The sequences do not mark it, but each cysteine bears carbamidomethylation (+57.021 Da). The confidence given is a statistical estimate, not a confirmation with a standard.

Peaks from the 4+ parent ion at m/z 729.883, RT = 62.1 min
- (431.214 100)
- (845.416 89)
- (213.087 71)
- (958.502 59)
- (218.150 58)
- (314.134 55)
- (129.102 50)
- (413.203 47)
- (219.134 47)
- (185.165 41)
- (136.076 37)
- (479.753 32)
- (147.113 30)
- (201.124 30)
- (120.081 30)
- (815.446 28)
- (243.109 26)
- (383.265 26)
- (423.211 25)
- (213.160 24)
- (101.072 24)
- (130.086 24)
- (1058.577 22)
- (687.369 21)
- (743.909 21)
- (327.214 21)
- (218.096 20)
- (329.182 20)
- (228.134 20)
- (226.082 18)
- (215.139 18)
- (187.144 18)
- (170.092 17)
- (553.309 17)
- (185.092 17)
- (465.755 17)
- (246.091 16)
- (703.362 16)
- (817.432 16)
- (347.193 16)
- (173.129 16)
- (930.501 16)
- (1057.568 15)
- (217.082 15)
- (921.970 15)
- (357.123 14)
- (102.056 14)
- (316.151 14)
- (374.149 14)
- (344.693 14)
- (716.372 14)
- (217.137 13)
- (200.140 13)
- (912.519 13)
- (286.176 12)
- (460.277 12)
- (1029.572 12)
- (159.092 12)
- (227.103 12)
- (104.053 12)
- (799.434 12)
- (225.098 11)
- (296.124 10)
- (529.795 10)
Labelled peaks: 147.113 y1, 218.150 y2, 347.193 y3, 460.277 y4, 703.362 y6, 1058.577 y9, 529.795 y9^2, 687.369 y12^2, 743.909 y13^2, 327.214 b3, 553.309 b5, 716.372 b6, 845.416 b7, 423.211 b7^2, 958.502 b8, 479.753 b8^2, 1057.568 b9, 129.102 y1-18, 130.086 y1-17, 200.140 y2-18, 201.124 y2-17, 329.182 y3-18, 921.970 y16-17^2, 930.501 a8, 1029.572 a9, 316.151 internal DTV, 374.149 internal QNM, 101.072 imm. Q, 102.056 imm. E, 104.053 imm. M, 136.076 imm. Y
Candidates:
  IGRPEYELVQNMIDTVNKLNELEAK (0.99)
Formula: C127H210N34O42S
Bond coverage: 14 of 24
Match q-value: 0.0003

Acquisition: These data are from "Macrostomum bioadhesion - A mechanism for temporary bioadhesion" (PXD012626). Organism: Macrostomum lignano. Sample details: strain: DV1. Cleavage enzyme: trypsin. The measurements used Q Exactive as the mass spectrometer and HCD for fragmentation.